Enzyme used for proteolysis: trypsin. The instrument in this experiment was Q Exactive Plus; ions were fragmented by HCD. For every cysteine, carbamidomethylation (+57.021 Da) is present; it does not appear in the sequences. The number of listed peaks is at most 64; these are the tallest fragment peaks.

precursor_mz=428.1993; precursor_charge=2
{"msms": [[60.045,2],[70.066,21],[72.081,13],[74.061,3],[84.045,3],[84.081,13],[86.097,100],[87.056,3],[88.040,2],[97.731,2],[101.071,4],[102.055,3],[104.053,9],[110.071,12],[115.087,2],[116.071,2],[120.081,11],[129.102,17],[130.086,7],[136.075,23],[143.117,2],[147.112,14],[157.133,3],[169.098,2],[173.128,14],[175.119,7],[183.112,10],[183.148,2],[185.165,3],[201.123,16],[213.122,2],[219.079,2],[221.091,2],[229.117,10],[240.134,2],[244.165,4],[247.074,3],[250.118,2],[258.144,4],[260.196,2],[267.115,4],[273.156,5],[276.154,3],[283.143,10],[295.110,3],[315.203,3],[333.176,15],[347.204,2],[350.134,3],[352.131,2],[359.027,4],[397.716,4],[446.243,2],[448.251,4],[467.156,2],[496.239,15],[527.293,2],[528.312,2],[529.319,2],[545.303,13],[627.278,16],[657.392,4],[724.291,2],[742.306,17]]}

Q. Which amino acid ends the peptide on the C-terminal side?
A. Lysine, i.e. K.

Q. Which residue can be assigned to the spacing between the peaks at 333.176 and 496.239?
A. Spacing 163.063 -> tyrosine (Y), residue mass 163.063.

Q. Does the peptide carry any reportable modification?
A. No modification to report.

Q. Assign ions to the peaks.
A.
- 147.11: y(1) +K
- 276.15: y(2) +E
- 333.18: y(3) +G
- 496.24: y(4) +Y
- 627.28: y(5) +M
- 742.31: y(6) +D
- 229.12: b(2) +LD
- 129.10: y(1)-H2O
- 130.09: y(1)-NH3
- 258.14: y(2)-H2O
- 724.29: y(6)-H2O
- 201.12: a(2)
- 219.08: int(DM-CO)
- 221.09: int(YG)
- 247.07: int(DM)
- 267.12: int(MY-CO)
- 295.11: int(MY)
- 350.13: int(YGE)
- 352.13: int(MYG)
- 467.16: int(DMYG)
- 84.05: imm E-H2O
- 84.08: imm K-NH3
- 86.10: imm L/I
- 88.04: imm D
- 102.06: imm E
- 104.05: imm M
- 136.08: imm Y

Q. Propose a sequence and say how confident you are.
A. LDMYGEK
Match confidence: firm

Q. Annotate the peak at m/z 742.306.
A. m/z 742.306 corresponds to y(6), i.e. the last 6 residues (DMYGEK), charge 1+.

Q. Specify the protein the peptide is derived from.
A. AP-3 complex subunit mu-1 (Ap3m1, Q9JKC8), residues 392 to 398 (other genes whose proteins hold it: 1).

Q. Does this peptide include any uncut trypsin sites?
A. None were missed.

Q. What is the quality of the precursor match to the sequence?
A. A theoretical m/z of 428.1995 puts the error at -0.4 ppm.